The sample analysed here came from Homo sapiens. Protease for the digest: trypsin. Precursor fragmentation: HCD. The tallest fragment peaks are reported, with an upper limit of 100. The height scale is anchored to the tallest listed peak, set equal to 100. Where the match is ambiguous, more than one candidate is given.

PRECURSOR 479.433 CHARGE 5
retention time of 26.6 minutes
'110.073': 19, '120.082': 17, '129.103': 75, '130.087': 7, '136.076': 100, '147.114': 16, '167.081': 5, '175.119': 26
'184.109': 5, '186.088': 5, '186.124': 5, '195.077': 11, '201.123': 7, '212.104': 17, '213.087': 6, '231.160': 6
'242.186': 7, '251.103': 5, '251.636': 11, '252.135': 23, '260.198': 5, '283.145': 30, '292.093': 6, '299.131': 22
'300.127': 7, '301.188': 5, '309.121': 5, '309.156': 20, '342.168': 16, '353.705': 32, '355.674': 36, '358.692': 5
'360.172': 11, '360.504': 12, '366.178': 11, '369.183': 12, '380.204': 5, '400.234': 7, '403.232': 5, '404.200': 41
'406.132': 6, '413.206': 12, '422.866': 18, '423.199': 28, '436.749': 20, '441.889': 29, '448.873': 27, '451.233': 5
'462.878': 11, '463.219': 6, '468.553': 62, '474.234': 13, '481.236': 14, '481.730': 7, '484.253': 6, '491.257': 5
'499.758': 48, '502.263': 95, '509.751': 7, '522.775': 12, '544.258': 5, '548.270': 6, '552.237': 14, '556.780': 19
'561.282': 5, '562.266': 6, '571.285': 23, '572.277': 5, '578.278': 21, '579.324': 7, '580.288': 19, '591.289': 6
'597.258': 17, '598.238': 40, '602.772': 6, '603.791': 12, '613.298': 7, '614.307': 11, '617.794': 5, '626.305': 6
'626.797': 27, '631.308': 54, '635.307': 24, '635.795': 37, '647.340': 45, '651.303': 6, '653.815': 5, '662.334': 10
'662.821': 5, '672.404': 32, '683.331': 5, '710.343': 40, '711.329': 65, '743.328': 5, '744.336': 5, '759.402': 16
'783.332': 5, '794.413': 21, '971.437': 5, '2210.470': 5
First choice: [-17.0265]-QPHHDLPPGGSQDGDLKEPTER (90%)
Modified residues: cyclisation to pyroglutamate on the N-terminus
Calculated monoisotopic mass: 2392.1044 Da
Protein match: Carbohydrate sulfotransferase 8 (CHST8, Q9H2A9)
Residues: 53-74
Neutral mass: 2392.129 Da
Order not shown by the fragments: Q1-H3, H4-D5, P7-G9, G10-Q12, G14-D15, P19-E21
Annotation:
- 175.119: y1
- 502.263: y4
- 251.636: y4^2
- 631.308: y5
- 759.402: y6
- 380.204: y6^2
- 436.749: y7^2
- 522.775: y9^2
- 580.288: y10^2
- 683.331: y19^3
- 598.238: b5
- 711.329: b6
- 481.730: b9^2
- 617.794: b12^2
- 484.253: y4-H2O
- 613.298: y5-H2O
- 571.285: y10-H2O^2
- 635.307: y11-H2O^2
- 635.795: y11-NH3^2
- 212.104: PGG internal
- 252.135: PPG internal
- 309.156: PPGG internal
- 366.178: HDL internal
- 110.073: immonium H